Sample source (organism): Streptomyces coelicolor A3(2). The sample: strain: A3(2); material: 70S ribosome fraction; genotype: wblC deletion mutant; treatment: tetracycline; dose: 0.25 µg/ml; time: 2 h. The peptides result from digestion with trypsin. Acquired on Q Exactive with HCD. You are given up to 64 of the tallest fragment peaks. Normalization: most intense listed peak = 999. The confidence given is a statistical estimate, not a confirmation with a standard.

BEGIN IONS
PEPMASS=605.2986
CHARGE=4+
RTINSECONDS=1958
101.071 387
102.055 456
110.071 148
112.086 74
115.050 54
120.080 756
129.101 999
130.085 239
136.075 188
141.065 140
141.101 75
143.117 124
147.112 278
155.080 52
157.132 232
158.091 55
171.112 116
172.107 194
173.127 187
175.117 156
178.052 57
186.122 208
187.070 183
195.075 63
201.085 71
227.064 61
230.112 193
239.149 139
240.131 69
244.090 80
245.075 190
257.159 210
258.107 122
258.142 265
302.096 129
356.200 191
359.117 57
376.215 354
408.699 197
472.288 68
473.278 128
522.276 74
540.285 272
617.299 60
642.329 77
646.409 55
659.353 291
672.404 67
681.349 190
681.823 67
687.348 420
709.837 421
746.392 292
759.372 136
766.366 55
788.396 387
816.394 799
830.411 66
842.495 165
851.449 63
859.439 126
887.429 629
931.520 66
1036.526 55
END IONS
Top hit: [Carbamidomethyl]-AARPSFEAIGGEDEGKGEAITQK
ID confidence: 35%
Alternative assignments: -
Neutral mass: 2417.165 Da
Peak labels:
  101.071 a1
  102.055 imm E
  112.086 imm R-NH3
  115.050 int GG
  120.080 imm F
  129.101 y1-H2O
  130.085 y1-NH3
  143.117 int IG-CO
  147.112 y1
  171.112 int IG
  172.107 a2
  186.122 int GK
  187.070 int GE
  201.085 int EA
  227.064 int ED-H2O
  230.112 int TQ
  244.090 int GGE
  245.075 int ED
  257.159 y2-H2O
  258.107 int GEA
  258.142 y2-NH3
  302.096 int GED
  356.200 b3
  359.117 int GGED
  376.215 y3
  408.699 b7++
  522.276 b5-H2O
  540.285 b5
  659.353 a6
  687.348 b6
  709.837 y14++
  746.392 y7
  766.366 y15++
  788.396 a7
  816.394 b7
  859.439 a8
  887.429 b8
  931.520 y9